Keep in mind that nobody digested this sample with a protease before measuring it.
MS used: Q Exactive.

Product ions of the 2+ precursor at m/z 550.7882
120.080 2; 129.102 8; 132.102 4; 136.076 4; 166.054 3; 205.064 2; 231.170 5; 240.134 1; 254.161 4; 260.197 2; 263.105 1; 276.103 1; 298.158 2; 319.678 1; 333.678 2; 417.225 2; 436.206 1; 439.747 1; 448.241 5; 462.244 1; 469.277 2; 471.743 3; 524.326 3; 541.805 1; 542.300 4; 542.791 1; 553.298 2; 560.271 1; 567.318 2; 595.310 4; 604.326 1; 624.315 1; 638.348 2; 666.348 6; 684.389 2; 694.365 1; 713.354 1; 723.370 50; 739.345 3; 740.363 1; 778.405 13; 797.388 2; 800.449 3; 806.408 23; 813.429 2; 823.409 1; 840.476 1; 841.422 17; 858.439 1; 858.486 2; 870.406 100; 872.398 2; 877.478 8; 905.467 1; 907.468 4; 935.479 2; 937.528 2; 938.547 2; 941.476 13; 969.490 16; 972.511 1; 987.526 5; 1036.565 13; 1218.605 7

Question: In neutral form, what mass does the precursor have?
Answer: Subtract 1.00728 from the m/z and multiply the result by 2: 1099.562 Da.

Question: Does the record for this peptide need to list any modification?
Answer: Yes: oxidation on M8.

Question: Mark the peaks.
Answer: 870.406 b8, 723.370 b7, 806.408 b8-CH4SO, 666.348 b6, 448.241 b4, 231.170 y2, 254.161 b2, 595.310 b5, 132.102 y1, 333.678 b6++, 638.348 a6, 298.158 b5++, 567.318 a5, 205.064 GM[Oxidation] internal, 120.080 F immonium, 276.103 AGM[Oxidation] internal

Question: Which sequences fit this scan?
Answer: RPGHFAGM[Oxidation]VL
Estimated probability: 99%

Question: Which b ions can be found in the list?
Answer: b2, b4, b5, b6, b7 and b8.

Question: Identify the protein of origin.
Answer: Monoglyceride lipase (MGLL, Q99685), residues 135 to 144.